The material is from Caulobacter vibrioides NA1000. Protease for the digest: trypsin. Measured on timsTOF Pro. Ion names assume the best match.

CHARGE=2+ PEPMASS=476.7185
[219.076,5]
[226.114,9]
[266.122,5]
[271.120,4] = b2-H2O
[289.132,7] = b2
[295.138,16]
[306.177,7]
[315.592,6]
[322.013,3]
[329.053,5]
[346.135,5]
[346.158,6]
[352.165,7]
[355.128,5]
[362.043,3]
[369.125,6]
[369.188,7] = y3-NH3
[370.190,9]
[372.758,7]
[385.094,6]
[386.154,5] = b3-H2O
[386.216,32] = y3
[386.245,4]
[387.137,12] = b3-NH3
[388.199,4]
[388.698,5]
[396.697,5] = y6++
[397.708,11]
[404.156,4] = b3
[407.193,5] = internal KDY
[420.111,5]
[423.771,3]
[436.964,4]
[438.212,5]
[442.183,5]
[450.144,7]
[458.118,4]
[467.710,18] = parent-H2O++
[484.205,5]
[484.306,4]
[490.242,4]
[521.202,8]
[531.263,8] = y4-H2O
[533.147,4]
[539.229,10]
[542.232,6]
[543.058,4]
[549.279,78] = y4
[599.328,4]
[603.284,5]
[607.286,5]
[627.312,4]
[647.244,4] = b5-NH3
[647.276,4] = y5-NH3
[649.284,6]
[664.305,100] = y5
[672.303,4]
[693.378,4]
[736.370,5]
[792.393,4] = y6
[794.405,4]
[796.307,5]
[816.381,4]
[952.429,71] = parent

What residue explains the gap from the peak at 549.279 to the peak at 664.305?
For a gap of 115.026, the match is aspartate (D), with residue mass 115.027.

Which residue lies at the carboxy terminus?
That is arginine (R).

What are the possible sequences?
C[+57.0215]KDYPNR (firm)

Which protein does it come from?
UPF0260 protein CCNA_03385 (CCNA_03385, B8H4M6), residues 61 to 67.

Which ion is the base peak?
Identity of m/z 664.305: y5 - the last 5 residues (DYPNR), charge 1+.

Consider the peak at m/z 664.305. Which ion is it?
The ion at m/z 664.305 is y5, corresponding to the last 5 residues (DYPNR), charge 1+.

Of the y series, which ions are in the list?
y3, y4, y5 and y6.